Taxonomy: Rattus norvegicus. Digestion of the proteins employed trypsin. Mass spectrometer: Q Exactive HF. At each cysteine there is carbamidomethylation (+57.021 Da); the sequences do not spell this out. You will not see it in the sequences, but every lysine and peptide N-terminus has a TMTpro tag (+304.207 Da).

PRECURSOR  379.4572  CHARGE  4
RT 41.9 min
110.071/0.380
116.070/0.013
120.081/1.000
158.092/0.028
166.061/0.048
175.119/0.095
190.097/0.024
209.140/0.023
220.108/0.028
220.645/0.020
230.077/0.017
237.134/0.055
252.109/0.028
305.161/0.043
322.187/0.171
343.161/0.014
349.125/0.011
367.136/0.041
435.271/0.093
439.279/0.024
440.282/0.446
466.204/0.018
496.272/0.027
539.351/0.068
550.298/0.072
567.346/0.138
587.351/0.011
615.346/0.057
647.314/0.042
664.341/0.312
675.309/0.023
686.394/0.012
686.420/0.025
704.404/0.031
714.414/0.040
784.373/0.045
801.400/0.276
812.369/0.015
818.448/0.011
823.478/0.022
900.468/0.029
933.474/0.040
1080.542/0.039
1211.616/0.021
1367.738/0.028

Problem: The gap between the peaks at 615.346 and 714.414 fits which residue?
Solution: Taking the difference yields 99.068, in agreement with valine (V), residue mass 99.068.

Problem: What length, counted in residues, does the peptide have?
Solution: Peptide length = 9 residues.

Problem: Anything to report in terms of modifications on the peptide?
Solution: No reportable modification.

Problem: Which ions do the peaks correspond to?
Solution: [(175.119, "y1"), (322.187, "y2"), (435.271, "y3"), (550.298, "y4"), (664.341, "y5"), (801.400, "y6"), (900.468, "y7"), (615.346, "b2"), (714.414, "b3"), (1080.542, "b6"), (158.092, "y1-NH3"), (305.161, "y2-NH3"), (647.314, "y5-NH3"), (784.373, "y6-NH3"), (587.351, "a2"), (686.420, "a3"), (209.140, "internal VH-CO"), (230.077, "internal ND"), (237.134, "internal VH"), (252.109, "internal HN"), (343.161, "internal NDI"), (367.136, "internal HND"), (466.204, "internal VHND"), (110.071, "Imm-H"), (120.081, "Imm-F")]

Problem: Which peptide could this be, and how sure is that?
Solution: FYVHNDIFR - 99%

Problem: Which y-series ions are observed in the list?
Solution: y1, y2, y3, y4, y5, y6 and y7.

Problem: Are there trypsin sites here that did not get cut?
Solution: None were missed.

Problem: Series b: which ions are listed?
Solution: b2, b3 and b6.